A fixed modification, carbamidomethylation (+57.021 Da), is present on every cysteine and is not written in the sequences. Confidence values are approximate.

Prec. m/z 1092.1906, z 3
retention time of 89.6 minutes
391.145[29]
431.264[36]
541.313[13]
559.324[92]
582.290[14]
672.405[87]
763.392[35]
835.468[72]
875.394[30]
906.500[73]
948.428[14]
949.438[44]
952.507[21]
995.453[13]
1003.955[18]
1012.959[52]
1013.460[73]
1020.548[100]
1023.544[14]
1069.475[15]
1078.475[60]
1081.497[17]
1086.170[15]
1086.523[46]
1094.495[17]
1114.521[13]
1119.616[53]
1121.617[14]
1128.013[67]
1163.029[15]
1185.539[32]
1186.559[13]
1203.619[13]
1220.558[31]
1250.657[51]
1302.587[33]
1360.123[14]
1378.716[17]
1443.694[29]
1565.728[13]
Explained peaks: y5 = 559.324, y6 = 672.405, b18(2+)+i = 1013.460, b18(2+) = 1012.959, y11 = 1250.657, precursor-17(3+) = 1086.523, y4 = 431.264, y13(2+) = 763.392, b16(2+) = 875.394, internal SSSE = 391.145, b9 = 952.507, b18-18(2+) = 1003.955, y12 = 1378.716, b5 = 582.290
ID: E(me)TSIHGVTLYSSSEDEFQM(ox)VNAFLQNGLK [35%]
Neutral mass: 3273.550 Da

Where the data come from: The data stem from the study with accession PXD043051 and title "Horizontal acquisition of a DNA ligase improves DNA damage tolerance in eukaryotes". In terms of species, the sample is from Adineta vaga. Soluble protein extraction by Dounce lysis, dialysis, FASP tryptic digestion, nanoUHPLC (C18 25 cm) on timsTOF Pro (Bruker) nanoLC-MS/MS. Protease used: trypsin. The data come from timsTOF Pro.